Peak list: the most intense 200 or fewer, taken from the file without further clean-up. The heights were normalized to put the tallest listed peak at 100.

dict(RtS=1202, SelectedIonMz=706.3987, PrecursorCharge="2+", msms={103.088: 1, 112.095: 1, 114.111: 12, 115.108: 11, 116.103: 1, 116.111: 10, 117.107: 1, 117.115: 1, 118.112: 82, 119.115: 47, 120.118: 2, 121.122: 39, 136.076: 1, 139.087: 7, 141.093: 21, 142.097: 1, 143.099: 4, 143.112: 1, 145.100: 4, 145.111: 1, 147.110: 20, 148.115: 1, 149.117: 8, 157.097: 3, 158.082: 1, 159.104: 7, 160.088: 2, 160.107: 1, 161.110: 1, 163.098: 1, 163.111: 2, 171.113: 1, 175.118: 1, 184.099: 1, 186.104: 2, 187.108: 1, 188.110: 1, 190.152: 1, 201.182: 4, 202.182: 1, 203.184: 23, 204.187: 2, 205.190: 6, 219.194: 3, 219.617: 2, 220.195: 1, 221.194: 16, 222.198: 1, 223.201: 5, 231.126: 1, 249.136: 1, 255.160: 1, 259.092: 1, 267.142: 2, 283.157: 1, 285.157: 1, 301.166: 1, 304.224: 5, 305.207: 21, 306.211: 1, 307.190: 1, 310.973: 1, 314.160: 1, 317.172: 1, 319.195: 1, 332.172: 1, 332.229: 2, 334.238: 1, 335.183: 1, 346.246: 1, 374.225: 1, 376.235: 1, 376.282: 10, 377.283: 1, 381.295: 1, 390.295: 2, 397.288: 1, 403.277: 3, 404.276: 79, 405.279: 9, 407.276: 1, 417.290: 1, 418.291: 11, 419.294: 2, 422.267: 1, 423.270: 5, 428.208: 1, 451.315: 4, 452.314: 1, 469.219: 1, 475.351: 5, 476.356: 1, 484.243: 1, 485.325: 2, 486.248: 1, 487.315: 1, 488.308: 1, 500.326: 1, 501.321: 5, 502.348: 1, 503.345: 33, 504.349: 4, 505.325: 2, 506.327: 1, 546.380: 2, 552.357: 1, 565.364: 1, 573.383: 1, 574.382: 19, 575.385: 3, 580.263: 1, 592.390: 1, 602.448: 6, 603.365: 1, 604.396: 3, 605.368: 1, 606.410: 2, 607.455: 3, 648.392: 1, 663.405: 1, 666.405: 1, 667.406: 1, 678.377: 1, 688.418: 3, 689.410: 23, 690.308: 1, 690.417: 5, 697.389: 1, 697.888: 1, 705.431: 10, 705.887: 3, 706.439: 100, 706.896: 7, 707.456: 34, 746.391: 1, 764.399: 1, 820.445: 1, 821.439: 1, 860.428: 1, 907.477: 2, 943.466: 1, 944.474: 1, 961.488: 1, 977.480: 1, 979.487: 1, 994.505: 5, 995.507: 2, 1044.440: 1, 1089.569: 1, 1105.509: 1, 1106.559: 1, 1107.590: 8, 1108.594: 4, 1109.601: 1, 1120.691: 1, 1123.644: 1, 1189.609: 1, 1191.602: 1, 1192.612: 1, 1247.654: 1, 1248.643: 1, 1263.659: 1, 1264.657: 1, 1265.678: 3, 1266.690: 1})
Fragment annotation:
451.315  y1+ +K[+304.2054]
552.357  y2+ +T
666.405  y4+ +GG
820.445  y6+ +GN[-17.0265]
907.477  y7+ +S
994.505  y8+ +S
418.291  b1+ +[+304.2054]-I
505.325  b2+ +S
746.391  b5+ +SGN[-17.0265]
860.428  b7+ +GG
961.488  b8+ +T
648.392  y4-H2O+
977.480  y8-NH3+
487.315  b2-H2O+
943.466  b8-H2O+
390.295  a1+
697.389  parent-H2O++
114.111  tag reporter
115.108  tag reporter
116.103  tag reporter
116.111  tag reporter
117.107  tag reporter
117.115  tag reporter
118.112  tag reporter
119.115  tag reporter
120.118  tag reporter
121.122  tag reporter
419.294  b1+ 13C
452.314  y1+ 13C
506.327  b2+ 13C
667.406  y4+ 13C
697.888  parent-H2O++ 13C
944.474  b8-H2O+ 13C
995.507  y8+ 13C
Putative IDs:
- [+304.2054]-ISSGN[-17.0265]GGTK[+304.2054] [0.40]
Observed mass: 1410.783 Da

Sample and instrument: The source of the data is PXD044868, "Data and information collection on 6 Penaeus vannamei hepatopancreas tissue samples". Sample from Penaeus vannamei. Sample conditions: material: hepatopancreas; treatment: white spot syndrome virus infection; time: 12 h post infection. The protein sample was treated with trypsin for digestion. Instrument of acquisition: Q Exactive HF.